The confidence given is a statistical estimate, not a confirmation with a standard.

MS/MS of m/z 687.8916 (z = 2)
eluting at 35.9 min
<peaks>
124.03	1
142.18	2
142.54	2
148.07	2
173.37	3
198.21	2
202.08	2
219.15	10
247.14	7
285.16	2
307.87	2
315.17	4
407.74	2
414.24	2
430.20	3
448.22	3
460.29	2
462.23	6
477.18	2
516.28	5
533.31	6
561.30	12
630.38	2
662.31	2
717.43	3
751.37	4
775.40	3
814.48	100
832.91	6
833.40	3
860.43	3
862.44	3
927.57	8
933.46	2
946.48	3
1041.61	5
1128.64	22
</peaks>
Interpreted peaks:
460.29: y4
630.38: y6
717.43: y7
814.48: y8
407.74: y8++
927.57: y9
1041.61: y10
1128.64: y11
247.14: b2
448.22: b4
561.30: b5
430.20: b4-H2O
219.15: a2
533.31: a5
202.08: internal SN
315.17: internal SNL
462.23: internal FSNL
Interpretation: VFSNLPSGIIATR
Probability: 99%
Alternative assignments: none
Formula: C62H103N17O18 | Bond coverage: 7 of 12 | Protein's organism: Ferrimicrobium acidiphilum | Neutral mass: 1373.769 Da | Peptide ends: one end was not made by the enzyme

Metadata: Material from Ferrimicrobium acidiphilum DSM 19497 was analysed. Recorded for this sample: strain: DSM 19497; material: cells. The proteins had been digested by trypsin. These are HCD spectra acquired on Orbitrap Fusion.